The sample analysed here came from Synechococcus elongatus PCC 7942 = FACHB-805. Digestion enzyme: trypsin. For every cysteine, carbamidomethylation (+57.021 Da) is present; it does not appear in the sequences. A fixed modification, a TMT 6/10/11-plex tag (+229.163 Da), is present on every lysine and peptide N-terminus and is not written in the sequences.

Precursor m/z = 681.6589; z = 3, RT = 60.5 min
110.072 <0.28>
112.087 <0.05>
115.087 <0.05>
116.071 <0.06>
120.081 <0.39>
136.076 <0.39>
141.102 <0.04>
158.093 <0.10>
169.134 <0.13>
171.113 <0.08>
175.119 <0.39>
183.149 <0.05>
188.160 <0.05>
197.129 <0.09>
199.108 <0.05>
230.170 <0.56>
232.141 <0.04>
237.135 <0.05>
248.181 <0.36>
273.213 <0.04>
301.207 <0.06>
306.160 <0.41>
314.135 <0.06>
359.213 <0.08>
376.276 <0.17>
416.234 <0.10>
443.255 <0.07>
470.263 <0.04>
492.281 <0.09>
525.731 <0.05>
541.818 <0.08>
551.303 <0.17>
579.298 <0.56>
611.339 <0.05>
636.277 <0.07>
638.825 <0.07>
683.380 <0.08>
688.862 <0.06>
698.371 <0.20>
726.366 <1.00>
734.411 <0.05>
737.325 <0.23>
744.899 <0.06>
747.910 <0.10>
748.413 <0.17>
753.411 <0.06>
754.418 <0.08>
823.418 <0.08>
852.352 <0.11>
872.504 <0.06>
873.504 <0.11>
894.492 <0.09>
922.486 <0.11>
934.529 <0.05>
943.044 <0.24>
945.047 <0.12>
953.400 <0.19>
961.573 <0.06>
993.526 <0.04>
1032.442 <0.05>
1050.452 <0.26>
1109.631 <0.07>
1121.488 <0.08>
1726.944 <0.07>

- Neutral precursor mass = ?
  In daltons, 2041.955, from (m/z − 1.00728) × 3.

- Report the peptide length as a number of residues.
  16 residues in total.

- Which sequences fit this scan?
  {"EGYFPVAPTDTSQDMR": 0.99}

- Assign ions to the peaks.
  112.087: immonium R-NH3, 120.081: immonium F, 136.076: immonium Y, 158.093: y1-NH3, 169.134: int(PV-CO), 171.113: int(VA), 175.119: y1, 197.129: int(PV), 199.108: int(PT), 230.170: intact tag, 306.160: y2, 314.135: int(PTD), 359.213: b1, 416.234: b2, 525.731: y9++, 551.303: a3, 579.298: b3, 636.277: y5, 698.371: a4, 726.366: b4, 737.325: y6, 823.418: b5, 852.352: y7, 894.492: a6, 922.486: b6, 953.400: y8, 993.526: b7, 1032.442: y9-H2O, 1050.452: y9, 1121.488: y10

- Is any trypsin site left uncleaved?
  No missed sites.

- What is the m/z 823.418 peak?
  The peak at m/z 823.418 belongs to b5, i.e. the first 5 residues (EGYFP), charge 1+.